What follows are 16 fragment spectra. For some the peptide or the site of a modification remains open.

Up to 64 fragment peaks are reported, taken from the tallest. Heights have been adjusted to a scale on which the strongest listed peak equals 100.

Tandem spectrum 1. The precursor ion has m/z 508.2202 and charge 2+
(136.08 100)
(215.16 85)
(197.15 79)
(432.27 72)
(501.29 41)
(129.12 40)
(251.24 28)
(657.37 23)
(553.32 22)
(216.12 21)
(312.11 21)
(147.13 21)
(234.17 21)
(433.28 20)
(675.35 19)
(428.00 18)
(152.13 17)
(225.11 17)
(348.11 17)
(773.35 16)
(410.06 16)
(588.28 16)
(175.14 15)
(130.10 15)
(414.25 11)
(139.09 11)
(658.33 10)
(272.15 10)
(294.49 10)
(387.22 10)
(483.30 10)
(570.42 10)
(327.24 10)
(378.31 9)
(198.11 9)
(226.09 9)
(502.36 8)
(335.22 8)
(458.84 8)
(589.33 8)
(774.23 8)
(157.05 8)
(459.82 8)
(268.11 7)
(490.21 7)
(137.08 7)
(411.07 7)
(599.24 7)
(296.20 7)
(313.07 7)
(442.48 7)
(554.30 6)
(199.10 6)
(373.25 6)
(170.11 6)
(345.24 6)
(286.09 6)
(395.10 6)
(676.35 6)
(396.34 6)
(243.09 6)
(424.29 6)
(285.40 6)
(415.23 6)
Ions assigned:
129.12,y1-H2O
147.13,y1
215.16,a2
225.11,b2-H2O
234.17,y2
243.09,b2
312.11,b3-H2O
335.22,y3
387.22,y7 2+
414.25,y4-H2O
432.27,y4
433.28,y4 isotope
501.29,y5-H3PO4
502.36,y5-H3PO4 isotope
588.28,y6-H3PO4
589.33,y6-H3PO4 isotope
599.24,y5
675.35,y7-H3PO4
676.35,y7-H3PO4 isotope
773.35,y7
774.23,y7 isotope
Proposed sequence: EISSS[Phospho]PTSK [98%]

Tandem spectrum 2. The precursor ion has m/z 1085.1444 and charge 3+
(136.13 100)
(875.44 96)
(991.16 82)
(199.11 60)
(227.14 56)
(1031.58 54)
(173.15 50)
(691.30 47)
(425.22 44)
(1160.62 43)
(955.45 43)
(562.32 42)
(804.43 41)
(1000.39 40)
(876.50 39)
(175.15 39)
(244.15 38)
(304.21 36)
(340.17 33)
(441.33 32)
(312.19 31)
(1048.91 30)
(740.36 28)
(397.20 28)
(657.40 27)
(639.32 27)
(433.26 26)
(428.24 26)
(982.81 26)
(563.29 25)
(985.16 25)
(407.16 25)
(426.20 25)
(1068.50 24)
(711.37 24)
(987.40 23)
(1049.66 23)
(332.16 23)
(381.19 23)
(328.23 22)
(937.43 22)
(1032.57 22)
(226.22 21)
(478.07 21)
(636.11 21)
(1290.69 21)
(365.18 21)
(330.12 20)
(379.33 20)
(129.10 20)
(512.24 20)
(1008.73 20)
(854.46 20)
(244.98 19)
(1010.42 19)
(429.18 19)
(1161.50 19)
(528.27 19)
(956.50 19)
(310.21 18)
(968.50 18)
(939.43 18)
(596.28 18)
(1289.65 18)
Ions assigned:
175.15,y1
199.11,b2
304.21,y2
312.19,b3
433.26,y3
441.33,b4
528.27,b5
562.32,y4
639.32,b6-H2O
657.40,b6
691.30,y5
740.36,b7-H2O
804.43,y6
875.44,y7
876.50,y7 isotope
955.45,b9-H2O
1000.39,y17 2+
1031.58,y9
1032.57,y9 isotope
1048.91,y18 2+
1068.50,b10-H2O
1160.62,y10
1161.50,y10 isotope
1289.65,y11
Proposed sequence: TPLESETQSIAPPTES[Phospho]SEEEGVALEEEER [40%] or TPLESETQSIAPPTESS[Phospho]EEEGVALEEEER [30%] or TPLESETQSIAPPT[Phospho]ESSEEEGVALEEEER [20%]

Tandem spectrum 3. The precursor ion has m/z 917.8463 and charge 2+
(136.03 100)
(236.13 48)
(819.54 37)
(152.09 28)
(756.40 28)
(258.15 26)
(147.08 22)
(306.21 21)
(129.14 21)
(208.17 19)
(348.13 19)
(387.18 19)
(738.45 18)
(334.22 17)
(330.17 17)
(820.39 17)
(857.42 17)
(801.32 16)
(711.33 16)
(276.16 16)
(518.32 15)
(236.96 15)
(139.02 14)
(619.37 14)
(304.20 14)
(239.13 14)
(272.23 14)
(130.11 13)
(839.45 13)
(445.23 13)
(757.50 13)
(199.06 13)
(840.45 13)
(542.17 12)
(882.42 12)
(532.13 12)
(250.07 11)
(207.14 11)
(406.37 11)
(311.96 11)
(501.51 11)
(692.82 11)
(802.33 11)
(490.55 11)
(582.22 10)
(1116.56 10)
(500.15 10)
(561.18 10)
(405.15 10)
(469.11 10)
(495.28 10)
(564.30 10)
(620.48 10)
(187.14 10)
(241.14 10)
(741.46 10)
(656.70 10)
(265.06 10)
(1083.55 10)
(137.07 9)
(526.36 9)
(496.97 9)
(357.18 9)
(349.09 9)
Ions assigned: nothing assigned
Proposed sequence: no peptide assigned

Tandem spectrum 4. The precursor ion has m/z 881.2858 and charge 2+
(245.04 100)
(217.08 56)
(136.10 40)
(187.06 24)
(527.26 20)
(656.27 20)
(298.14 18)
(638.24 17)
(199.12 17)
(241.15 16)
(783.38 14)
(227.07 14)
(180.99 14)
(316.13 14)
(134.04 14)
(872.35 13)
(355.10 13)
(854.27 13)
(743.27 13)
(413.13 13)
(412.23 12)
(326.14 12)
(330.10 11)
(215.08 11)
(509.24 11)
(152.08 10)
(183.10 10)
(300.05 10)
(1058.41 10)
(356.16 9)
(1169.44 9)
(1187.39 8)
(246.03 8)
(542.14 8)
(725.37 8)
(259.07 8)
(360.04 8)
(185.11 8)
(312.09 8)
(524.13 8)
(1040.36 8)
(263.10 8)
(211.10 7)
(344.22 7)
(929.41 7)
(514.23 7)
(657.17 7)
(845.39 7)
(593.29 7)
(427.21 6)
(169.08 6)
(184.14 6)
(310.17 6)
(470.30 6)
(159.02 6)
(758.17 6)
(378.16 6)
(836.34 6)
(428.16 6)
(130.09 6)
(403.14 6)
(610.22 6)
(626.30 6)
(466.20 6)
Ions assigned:
134.04,y1
241.15,b4-H2O
245.04,y2-H2O
259.07,b4
263.10,y2
298.14,b5-H2O
316.13,b5
355.10,b6-H2O
360.04,y3-H2O
378.16,y3
412.23,b7-H2O
527.26,b8-H2O
656.27,b9-H2O
657.17,b9-H2O isotope
743.27,b10-H3PO4
929.41,b12-H3PO4
1058.41,b13-H3PO4
1187.39,b14-H3PO4
Proposed sequence: GGGSGGGDES[Phospho]EGEEVDED [98%]

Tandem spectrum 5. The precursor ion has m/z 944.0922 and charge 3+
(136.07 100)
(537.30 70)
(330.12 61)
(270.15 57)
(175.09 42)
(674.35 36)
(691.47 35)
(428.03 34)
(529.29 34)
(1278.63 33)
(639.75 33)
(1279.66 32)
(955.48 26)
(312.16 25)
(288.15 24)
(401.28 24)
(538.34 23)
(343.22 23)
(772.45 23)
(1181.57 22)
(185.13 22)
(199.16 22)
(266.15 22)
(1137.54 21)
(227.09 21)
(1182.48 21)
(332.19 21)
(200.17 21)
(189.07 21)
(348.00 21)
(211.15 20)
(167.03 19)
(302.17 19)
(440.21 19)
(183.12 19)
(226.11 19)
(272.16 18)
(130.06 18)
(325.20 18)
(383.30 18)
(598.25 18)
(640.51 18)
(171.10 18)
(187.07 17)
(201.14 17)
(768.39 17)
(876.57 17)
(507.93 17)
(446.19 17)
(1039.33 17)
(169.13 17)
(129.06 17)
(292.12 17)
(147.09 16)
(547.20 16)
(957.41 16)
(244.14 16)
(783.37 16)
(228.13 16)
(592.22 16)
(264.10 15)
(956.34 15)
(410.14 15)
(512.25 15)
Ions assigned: nothing assigned
Proposed sequence: none found

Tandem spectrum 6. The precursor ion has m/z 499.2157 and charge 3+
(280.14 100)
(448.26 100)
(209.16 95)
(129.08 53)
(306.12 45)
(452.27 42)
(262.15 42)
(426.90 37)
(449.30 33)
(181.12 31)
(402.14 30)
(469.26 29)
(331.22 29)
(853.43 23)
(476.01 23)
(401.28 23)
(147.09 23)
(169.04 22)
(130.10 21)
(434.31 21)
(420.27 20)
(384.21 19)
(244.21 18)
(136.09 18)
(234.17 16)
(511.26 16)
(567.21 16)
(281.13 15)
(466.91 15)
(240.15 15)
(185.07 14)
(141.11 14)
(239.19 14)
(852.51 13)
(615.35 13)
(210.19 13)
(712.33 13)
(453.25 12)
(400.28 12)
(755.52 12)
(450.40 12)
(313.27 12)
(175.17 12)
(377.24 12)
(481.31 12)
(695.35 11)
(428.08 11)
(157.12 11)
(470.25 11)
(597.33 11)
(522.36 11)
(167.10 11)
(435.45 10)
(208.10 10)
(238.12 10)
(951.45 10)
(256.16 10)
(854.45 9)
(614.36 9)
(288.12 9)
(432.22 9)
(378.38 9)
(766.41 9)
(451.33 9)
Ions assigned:
129.08,y1-H2O
147.09,y1
181.12,a2
209.16,b2
234.17,y2
262.15,b3-H2O
280.14,b3
331.22,y3
377.24,b4
400.28,y4-H3PO4
420.27,a5
448.26,b5
449.30,b5 isotope
466.91,prec-H3PO4 3+
511.26,y10-H3PO4 2+
567.21,y5-H3PO4
614.36,b7-H2O
695.35,y6-H3PO4
766.41,y7-H3PO4
853.43,y8-H3PO4
854.45,y8-H3PO4 isotope
951.45,y8
Proposed sequence: HAAPAPSAKS[Phospho]S[Phospho]PSK [60%] or HAAPAPS[Phospho]AKSS[Phospho]PSK [35%]

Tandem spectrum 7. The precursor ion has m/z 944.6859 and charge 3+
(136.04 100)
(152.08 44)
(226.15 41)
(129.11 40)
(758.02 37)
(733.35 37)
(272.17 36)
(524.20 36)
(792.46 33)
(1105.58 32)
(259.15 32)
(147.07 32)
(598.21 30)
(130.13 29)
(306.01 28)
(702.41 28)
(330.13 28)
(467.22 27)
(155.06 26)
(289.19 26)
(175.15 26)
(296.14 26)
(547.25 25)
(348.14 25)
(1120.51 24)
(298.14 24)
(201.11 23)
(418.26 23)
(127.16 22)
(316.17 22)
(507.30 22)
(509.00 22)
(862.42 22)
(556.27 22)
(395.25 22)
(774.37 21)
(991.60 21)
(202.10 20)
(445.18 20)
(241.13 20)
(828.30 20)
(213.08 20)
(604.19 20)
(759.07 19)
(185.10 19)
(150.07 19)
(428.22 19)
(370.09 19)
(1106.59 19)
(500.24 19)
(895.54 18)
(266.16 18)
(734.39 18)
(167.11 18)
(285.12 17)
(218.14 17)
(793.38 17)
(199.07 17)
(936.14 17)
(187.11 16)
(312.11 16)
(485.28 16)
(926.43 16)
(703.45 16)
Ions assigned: nothing assigned
Proposed sequence: no peptide assigned

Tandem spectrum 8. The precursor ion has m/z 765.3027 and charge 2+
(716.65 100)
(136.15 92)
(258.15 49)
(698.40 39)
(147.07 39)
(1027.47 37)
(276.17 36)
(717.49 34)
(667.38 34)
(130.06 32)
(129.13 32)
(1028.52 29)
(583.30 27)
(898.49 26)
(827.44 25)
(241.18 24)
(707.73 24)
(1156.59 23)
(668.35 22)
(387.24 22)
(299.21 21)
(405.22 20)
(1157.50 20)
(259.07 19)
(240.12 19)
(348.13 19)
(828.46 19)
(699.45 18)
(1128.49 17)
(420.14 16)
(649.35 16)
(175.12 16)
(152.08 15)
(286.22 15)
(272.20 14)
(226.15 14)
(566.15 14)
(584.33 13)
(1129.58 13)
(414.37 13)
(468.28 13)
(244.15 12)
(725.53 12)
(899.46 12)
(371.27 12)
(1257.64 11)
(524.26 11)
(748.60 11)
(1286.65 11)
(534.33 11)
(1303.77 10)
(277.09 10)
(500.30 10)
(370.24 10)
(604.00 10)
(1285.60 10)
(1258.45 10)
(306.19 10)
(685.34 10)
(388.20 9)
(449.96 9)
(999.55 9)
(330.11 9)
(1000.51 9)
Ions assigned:
129.13,y1-H2O
147.07,y1
241.18,b2-H2O
258.15,y2-H2O
276.17,y2
330.11,y3-NH3
370.24,b3-NH3
387.24,b3
685.34,b6-NH3
716.65,prec-H3PO4 2+
1156.59,b11-H3PO4
1157.50,b11-H3PO4 isotope
1285.60,b12-H3PO4
Proposed sequence: EEKEEGS[Phospho]GQEAEK [98%]

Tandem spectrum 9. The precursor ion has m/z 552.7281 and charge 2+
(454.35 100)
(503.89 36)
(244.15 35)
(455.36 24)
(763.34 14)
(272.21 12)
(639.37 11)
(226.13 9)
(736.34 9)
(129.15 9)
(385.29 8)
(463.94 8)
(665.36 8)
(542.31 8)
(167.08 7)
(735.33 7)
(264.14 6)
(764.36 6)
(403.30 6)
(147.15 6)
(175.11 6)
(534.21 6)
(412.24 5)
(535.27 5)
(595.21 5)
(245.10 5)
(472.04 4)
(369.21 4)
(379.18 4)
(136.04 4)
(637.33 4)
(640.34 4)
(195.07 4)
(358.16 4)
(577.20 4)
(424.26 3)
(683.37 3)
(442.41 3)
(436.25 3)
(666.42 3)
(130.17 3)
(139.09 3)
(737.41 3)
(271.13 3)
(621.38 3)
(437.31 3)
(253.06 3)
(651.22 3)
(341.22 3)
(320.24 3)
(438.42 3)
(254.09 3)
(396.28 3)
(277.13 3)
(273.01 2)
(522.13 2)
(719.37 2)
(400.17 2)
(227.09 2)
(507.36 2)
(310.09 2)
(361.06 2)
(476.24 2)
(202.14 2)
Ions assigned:
129.15,b2
175.11,y1
226.13,b3
244.15,y2-H3PO4
503.89,prec-H3PO4 2+
542.31,y4
665.36,b8-H3PO4
666.42,b8-H3PO4 isotope
763.34,b8
764.36,b8 isotope
Proposed sequence: GAPIS[Phospho]GSIS[Phospho]R [45%] or GAPIS[Phospho]GS[Phospho]ISR [15%]

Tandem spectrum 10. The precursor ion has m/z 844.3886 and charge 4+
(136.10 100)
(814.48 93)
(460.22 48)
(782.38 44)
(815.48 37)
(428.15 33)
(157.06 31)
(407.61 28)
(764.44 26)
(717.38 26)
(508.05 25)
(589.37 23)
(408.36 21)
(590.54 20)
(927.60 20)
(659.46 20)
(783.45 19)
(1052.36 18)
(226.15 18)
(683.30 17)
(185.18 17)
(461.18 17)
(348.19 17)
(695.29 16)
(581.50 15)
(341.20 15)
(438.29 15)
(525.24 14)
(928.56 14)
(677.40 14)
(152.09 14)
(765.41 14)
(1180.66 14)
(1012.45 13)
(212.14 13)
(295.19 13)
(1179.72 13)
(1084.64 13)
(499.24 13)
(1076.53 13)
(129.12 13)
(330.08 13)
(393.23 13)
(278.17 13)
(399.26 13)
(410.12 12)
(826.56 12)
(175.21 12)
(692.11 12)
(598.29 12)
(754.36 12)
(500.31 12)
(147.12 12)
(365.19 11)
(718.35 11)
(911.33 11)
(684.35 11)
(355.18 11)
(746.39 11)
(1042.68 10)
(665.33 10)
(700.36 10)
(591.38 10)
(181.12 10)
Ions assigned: nothing assigned
Proposed sequence: not identified

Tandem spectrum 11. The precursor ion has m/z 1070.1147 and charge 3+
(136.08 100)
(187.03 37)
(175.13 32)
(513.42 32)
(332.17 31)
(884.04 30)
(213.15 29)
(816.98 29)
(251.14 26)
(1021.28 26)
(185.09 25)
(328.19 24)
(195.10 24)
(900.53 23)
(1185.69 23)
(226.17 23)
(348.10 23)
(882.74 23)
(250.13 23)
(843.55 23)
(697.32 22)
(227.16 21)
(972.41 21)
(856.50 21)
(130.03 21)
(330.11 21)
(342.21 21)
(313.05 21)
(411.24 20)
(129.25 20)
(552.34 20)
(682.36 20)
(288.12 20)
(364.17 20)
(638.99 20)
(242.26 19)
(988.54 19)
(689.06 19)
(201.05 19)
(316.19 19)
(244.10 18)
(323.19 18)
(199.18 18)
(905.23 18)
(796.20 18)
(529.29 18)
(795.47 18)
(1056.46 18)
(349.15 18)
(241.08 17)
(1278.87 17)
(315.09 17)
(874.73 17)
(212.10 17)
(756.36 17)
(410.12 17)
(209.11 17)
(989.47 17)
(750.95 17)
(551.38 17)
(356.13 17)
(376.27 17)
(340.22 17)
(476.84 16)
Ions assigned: nothing assigned
Proposed sequence: unassigned

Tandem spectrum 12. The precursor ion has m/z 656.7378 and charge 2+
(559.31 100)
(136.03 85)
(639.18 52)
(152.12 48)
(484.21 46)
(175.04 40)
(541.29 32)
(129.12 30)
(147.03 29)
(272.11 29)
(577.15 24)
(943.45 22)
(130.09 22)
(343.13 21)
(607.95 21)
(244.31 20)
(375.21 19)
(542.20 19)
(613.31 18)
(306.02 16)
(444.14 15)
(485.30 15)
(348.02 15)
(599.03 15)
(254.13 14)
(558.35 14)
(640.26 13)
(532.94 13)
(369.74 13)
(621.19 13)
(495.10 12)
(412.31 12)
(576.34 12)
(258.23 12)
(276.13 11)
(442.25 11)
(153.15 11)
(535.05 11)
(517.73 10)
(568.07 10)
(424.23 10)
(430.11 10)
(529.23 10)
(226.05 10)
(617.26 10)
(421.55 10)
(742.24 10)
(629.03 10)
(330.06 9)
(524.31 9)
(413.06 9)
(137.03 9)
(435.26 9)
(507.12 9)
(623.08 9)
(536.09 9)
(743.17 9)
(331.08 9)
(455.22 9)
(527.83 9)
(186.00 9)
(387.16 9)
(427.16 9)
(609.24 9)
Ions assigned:
175.04,y1
272.11,b3-H3PO4 or y2-H2O
387.16,y3
427.16,b4
484.21,y4 or b5
607.95,prec-H3PO4 2+
613.31,y5
742.24,y6
943.45,y9
Proposed sequence: S[Phospho]SDGGSEEPPDR [50%] or SS[Phospho]DGGSEEPPDR [50%]

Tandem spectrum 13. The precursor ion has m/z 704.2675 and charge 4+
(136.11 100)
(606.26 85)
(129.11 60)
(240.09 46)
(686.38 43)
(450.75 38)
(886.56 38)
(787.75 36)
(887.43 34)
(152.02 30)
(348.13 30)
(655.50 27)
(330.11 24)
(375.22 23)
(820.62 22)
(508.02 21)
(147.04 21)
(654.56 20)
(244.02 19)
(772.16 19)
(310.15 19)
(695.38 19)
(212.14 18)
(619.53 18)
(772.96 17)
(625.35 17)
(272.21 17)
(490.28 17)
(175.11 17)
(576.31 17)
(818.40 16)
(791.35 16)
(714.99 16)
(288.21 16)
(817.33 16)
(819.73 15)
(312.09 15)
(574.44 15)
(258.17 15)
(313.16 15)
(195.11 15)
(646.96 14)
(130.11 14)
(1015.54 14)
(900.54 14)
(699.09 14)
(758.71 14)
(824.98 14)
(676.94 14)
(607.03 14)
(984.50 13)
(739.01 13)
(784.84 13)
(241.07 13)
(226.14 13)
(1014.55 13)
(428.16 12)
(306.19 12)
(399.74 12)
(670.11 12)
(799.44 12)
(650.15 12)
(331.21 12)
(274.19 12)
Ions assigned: nothing assigned
Proposed sequence: not identified

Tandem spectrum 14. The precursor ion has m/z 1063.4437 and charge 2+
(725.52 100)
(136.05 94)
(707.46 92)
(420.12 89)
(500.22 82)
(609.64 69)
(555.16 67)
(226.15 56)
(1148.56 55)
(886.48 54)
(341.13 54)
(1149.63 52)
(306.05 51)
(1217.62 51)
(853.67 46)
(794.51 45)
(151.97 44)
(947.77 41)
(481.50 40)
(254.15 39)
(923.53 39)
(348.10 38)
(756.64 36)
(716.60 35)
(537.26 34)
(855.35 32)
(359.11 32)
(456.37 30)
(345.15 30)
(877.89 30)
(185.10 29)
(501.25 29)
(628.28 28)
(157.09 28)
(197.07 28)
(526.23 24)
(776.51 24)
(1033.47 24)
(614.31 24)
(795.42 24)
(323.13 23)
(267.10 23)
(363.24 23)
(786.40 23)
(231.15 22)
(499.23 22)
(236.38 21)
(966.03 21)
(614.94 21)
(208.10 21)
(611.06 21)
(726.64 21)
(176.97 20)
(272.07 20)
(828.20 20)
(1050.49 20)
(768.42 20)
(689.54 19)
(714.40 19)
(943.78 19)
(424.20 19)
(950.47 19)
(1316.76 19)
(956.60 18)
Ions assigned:
363.24,y3
499.23,b6-H2O
500.22,y4
501.25,y4 isotope
614.31,b7
628.28,y5
725.52,y6
726.64,y6 isotope
794.51,y7-H3PO4
795.42,y7-H3PO4 isotope
923.53,y8-H3PO4
1148.56,y10-H3PO4
1149.63,y9
Proposed sequence: GTPSSSPVS[Phospho]PQES[Phospho]PKHESK [30%] or GT[Phospho]PSSSPVSPQES[Phospho]PKHESK [25%] or GTPSSS[Phospho]PVSPQES[Phospho]PKHESK [20%] or GTPS[Phospho]SSPVSPQES[Phospho]PKHESK [5%]

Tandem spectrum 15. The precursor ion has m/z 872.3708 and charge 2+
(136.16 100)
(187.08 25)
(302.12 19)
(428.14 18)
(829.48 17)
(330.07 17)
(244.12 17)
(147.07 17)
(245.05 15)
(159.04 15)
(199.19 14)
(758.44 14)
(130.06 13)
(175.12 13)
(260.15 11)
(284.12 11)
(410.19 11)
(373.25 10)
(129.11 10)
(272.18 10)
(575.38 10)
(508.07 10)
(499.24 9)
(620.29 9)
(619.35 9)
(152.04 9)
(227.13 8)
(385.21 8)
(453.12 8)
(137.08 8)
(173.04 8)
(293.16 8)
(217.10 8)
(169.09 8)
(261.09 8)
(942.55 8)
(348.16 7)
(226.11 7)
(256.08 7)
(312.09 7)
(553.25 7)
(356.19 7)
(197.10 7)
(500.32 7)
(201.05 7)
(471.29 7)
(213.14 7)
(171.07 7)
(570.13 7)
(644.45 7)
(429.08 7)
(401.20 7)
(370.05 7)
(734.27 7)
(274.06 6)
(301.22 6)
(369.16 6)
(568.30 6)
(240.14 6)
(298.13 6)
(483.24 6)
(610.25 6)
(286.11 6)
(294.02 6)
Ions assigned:
129.11,y1-H2O
130.06,y1-NH3
147.07,y1
159.04,a2
169.09,b2-H2O
187.08,b2
260.15,y2
274.06,a3
284.12,b3-H2O
302.12,b3
356.19,y3-NH3
373.25,y3
471.29,y4-NH3
575.38,y5
644.45,y6-H3PO4
758.44,y7-H3PO4
829.48,y8-H3PO4
942.55,y9-H3PO4
Proposed sequence: DADEGDTLANS[Phospho]SDLLK [85%] or DADEGDTLANSS[Phospho]DLLK [10%]

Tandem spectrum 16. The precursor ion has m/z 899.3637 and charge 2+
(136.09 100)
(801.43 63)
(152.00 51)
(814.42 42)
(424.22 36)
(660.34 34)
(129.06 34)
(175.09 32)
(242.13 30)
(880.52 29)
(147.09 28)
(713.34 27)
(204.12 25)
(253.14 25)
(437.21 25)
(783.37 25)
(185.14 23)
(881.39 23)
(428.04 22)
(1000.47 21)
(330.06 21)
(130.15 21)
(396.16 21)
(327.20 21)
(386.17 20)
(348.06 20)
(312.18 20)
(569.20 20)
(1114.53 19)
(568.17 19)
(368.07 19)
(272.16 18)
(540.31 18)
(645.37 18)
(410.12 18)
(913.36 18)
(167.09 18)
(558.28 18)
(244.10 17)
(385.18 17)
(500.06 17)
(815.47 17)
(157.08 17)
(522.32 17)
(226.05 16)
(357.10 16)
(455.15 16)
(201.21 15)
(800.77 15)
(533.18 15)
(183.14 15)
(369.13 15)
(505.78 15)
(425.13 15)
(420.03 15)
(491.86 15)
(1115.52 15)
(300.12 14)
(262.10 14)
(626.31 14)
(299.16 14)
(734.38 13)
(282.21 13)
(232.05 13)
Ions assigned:
129.06,y1-H2O
136.09,imm(Y)
147.09,y1
157.08,b2-H3PO4
204.12,y2
369.13,b3
386.17,b4-H3PO4
424.22,y4
626.31,y6
713.34,y7
814.42,y8
815.47,y8 isotope
913.36,y9
1000.47,y10
1114.53,y11
1115.52,y11 isotope
Proposed sequence: S[Phospho]SNDSLNSVTSSDGYGK [35%] or SSNDS[Phospho]LNSVTSSDGYGK [30%] or SS[Phospho]NDSLNSVTSSDGYGK [30%]

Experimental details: Sample origin: Mus musculus. Mass spectrometer: Orbitrap Fusion Lumos. MS2 resolution: low (0.5 m/z tolerance).